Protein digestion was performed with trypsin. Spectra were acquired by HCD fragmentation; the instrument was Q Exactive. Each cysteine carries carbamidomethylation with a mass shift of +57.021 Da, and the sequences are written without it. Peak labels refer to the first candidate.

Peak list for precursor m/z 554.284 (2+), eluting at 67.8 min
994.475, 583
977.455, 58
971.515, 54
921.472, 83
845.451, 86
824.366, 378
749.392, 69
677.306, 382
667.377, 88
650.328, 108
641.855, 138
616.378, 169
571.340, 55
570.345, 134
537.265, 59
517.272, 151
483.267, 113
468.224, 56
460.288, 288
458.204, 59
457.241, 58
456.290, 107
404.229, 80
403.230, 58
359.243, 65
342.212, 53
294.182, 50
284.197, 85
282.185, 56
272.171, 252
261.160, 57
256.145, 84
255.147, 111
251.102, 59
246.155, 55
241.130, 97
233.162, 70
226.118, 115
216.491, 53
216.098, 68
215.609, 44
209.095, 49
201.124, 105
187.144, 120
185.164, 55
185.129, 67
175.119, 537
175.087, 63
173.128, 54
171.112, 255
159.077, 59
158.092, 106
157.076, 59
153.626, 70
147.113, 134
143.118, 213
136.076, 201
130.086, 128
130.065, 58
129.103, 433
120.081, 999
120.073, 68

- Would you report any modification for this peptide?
  No.

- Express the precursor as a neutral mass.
  With 1.00728 as the proton mass, (m/z − 1.00728) × 2 = 1106.553 Da.

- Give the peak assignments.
  m/z 175.119: y1
m/z 403.230: y3
m/z 517.272: y4
m/z 677.306: y5
m/z 824.366: y6
m/z 994.475: y8
m/z 171.112: b2
m/z 284.197: b3
m/z 158.092: y1-17
m/z 977.455: y8-17
m/z 143.118: a2
m/z 261.160: int(LF)
m/z 120.081: imm(F)

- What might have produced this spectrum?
  IGLFCNVER
Chance of being right: 99%
Could also be: none in contention

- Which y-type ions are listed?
  y1, y3, y4, y5, y6 and y8.

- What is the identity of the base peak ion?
  m/z 120.081 corresponds to imm(F), i.e. the immonium ion of phenylalanine.

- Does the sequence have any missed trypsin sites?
  None.